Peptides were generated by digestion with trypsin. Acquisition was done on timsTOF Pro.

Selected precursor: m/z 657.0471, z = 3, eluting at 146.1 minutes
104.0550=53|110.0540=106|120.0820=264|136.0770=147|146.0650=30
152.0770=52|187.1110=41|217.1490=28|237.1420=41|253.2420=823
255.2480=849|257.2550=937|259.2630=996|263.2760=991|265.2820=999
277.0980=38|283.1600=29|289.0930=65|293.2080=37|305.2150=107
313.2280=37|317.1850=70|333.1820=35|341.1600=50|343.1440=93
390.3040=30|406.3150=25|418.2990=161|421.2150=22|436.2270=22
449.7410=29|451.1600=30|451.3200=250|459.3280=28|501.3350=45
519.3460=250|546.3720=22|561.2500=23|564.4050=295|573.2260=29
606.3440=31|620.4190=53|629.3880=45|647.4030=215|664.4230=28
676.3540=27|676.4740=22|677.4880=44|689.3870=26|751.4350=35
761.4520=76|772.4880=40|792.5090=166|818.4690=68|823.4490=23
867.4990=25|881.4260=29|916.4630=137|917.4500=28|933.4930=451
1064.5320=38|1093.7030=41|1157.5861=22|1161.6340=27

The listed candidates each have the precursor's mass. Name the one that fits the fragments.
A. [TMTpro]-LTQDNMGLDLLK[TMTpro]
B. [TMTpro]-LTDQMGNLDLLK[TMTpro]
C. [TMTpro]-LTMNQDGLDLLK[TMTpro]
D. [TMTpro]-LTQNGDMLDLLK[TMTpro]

D

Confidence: 0.99
Fragment ions:
immonium M: 104.0550
tag ion: 305.2150
a1: 390.3040
b1: 418.2990
y1: 451.3200
b2-H2O: 501.3350
b2: 519.3460
y2: 564.4050
b3-H2O: 629.3880
b3: 647.4030
y3: 677.4880
b4: 761.4520
y4: 792.5090
b5: 818.4690
b6-NH3: 916.4630
b6: 933.4930
b7: 1064.5320